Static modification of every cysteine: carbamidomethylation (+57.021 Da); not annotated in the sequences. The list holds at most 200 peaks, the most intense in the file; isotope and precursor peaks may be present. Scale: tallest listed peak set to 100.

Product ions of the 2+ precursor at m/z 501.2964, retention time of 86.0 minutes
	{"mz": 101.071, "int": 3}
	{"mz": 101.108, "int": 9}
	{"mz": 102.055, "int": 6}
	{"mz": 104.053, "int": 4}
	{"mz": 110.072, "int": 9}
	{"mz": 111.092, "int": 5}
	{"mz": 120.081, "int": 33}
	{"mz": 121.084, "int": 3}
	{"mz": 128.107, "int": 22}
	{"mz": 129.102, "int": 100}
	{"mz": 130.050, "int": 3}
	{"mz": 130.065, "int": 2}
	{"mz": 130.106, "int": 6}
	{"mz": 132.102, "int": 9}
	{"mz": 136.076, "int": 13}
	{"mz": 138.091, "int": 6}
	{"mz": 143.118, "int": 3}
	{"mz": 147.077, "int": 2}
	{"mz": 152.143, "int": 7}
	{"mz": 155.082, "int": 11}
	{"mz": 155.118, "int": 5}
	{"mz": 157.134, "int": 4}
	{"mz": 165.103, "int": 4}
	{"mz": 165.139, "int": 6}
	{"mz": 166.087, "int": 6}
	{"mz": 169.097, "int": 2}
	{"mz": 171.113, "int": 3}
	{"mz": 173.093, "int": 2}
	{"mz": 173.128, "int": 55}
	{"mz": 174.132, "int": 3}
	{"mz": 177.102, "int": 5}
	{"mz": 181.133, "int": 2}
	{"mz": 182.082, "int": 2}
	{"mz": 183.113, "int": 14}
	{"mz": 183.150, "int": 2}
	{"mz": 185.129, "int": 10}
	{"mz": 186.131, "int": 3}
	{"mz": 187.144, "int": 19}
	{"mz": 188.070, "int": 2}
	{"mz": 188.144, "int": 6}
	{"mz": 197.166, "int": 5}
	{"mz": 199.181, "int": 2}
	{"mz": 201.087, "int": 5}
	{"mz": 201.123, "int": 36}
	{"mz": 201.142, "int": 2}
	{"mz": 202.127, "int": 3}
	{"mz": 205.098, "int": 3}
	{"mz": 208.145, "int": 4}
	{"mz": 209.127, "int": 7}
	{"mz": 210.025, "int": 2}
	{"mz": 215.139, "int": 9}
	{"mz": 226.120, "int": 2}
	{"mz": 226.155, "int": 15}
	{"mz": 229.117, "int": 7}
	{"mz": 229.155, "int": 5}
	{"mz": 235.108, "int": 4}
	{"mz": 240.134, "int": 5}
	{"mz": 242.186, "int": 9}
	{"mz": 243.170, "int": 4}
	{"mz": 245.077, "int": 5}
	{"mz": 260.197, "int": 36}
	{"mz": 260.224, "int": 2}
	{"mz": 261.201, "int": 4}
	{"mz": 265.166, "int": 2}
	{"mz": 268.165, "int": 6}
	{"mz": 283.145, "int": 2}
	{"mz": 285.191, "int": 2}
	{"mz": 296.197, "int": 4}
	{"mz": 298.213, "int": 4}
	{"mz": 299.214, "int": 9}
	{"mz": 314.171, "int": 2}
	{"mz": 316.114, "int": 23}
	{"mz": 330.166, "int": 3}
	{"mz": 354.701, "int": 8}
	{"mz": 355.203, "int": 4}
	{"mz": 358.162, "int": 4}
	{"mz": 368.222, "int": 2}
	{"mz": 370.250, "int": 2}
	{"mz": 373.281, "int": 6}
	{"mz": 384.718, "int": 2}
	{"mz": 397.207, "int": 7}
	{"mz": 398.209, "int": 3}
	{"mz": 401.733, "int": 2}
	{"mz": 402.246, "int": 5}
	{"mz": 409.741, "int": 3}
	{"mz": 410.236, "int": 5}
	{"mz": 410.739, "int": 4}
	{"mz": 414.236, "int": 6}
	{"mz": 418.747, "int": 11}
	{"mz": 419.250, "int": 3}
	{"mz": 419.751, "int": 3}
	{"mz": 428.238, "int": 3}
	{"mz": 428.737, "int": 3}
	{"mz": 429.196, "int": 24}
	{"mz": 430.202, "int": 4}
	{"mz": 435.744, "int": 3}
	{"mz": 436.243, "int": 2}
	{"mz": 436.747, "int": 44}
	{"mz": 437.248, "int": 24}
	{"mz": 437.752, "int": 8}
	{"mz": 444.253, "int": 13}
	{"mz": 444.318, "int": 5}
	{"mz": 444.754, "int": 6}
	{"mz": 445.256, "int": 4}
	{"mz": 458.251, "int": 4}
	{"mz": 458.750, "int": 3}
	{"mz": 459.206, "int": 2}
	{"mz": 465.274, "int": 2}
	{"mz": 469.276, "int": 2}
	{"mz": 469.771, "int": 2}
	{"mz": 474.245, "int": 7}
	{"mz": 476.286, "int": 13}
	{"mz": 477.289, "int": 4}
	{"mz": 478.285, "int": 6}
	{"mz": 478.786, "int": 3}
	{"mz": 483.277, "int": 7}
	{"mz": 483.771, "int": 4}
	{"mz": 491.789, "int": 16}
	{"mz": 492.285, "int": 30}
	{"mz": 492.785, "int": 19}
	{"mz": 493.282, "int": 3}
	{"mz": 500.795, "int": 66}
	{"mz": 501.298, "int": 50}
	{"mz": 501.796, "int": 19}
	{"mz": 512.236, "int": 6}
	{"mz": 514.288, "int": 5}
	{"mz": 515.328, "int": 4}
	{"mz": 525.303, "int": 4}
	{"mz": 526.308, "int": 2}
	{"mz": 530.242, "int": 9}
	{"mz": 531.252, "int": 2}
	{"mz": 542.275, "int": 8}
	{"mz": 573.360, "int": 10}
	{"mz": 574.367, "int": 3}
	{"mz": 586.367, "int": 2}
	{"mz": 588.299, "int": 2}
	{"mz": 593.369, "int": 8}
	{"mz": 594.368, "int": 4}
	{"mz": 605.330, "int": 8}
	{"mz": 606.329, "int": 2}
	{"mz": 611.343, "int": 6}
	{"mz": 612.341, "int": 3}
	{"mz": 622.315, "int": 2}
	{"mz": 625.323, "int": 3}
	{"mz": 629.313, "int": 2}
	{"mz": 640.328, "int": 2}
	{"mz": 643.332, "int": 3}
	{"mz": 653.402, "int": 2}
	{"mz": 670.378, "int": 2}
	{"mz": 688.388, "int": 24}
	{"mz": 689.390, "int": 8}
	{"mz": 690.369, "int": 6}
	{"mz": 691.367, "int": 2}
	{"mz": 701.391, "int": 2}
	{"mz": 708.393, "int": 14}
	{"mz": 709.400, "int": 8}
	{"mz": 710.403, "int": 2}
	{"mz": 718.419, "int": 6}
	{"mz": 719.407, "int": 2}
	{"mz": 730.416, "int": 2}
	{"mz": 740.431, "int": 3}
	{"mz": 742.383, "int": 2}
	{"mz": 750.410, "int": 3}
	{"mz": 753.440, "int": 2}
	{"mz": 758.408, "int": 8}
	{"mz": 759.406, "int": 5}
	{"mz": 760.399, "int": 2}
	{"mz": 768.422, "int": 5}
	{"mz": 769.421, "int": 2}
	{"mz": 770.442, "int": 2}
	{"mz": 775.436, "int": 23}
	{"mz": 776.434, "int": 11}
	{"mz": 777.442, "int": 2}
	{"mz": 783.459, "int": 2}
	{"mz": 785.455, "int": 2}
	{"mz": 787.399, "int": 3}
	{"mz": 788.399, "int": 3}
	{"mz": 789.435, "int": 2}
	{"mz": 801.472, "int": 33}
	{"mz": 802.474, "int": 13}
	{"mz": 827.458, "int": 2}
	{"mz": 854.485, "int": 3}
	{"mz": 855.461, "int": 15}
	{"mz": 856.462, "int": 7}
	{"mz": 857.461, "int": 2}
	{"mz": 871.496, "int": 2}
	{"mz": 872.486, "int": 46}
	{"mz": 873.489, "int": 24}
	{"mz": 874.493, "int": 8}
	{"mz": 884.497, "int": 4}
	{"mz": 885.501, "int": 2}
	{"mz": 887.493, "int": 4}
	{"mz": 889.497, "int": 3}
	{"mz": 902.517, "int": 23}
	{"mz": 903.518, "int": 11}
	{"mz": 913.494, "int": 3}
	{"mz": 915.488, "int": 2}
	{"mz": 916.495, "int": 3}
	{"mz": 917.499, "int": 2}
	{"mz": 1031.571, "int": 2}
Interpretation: VTLDEAIKI (near certain)
Theoretical neutral mass: 1000.5805 Da | Error: -2.2 ppm | Matched intensity: 29% | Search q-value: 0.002 | Source protein: V-type proton ATPase subunit D (ATP6V1D, Q9Y5K8) | Protein positions: 156-164 | Specificity: one end was not made by the enzyme | Residues whose order the peaks leave open: none
Assigned peaks: 101.11 (imm. K), 102.06 (imm. E), 132.10 (y1), 173.13 (a2), 174.13 (a2 isotope), 183.11 (b2-H2O), 201.12 (b2), 202.13 (b2 isotope), 242.19 (y2-H2O), 243.17 (y2-NH3), 260.20 (y2), 261.20 (y2 isotope), 296.20 (b3-H2O), 314.17 (EAI internal), 316.11 (DEA internal), 330.17 (TLD internal), 358.16 (LDE internal), 373.28 (y3), 429.20 (LDEA internal), 430.20 (LDEA internal isotope), 444.32 (y4), 459.21 (TLDE internal), 501.30 (prec^2), 501.80 (prec^2 isotope), 573.36 (y5), 574.37 (y5 isotope), 629.31 (b6), 670.38 (y6-H2O), 688.39 (y6), 689.39 (y6 isotope), 783.46 (y7-H2O), 801.47 (y7), 802.47 (y7 isotope), 902.52 (y8), 903.52 (y8 isotope)

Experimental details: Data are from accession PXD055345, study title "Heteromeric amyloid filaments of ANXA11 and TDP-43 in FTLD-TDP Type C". Taxonomy: Homo sapiens. Experimental condition: material: prefrontal cortex, sarkosyl-insoluble filament extract; clinical group: FTLD-TDP type C; extract: sarkosyl-insoluble, chymotrypsin digest; fraction: 3. The protease used was chymotrypsin. Spectra from Q Exactive Plus, fragmentation method HCD.